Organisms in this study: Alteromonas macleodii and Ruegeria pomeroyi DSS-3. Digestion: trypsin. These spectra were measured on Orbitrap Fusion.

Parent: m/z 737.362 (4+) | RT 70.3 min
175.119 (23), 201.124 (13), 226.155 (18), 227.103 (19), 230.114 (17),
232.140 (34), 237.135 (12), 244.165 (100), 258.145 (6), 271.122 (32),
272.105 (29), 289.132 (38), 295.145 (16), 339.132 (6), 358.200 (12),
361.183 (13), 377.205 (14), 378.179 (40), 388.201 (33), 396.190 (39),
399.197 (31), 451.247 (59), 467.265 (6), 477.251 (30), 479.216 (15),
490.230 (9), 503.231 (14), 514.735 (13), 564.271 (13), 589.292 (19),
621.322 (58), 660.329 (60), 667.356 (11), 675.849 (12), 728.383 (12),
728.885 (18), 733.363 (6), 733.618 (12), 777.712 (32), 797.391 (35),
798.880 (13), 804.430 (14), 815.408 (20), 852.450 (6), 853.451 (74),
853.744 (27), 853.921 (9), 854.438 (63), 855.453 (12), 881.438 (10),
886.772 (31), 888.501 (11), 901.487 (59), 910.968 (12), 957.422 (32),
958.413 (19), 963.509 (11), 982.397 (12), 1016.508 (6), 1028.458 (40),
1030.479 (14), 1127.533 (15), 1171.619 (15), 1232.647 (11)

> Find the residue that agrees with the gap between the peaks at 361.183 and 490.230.
The step is 129.047; glutamate (E) has residue mass 129.043 and matches it.

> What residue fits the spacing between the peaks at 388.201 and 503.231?
gap=115.030; residue=aspartate (D); residue mass=115.027

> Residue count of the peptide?
The peptide has 26 residues.

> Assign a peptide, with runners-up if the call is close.
C[Carbamidomethyl]KVDLPRPQQQPDGSLVAC[Carbamidomethyl]HAVEEGR (99%)

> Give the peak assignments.
y1 (175.119), SL internal (201.124), y2 (232.140), GSL internal (258.145), b2-H2O (271.122), b2-NH3 (272.105), b2 (289.132), y3 (361.183), b3 (388.201), y7 2+ (399.197), y8 2+ (479.216), y4 (490.230), b4 (503.231), y9 2+ (514.735), y10 2+ (564.271), y5 (589.292), y6 (660.329), b11 2+ (675.849), y21 3+ (777.712), y7 (797.391), y15 2+ (798.880), y22 3+ (815.408), b7-NH3 (852.450), y23 3+ (853.744), b15 2+ (853.921), y24 3+ (886.772), y8 (957.422), y9 (1028.458), y19-H2O 2+ (1030.479), y10 (1127.533)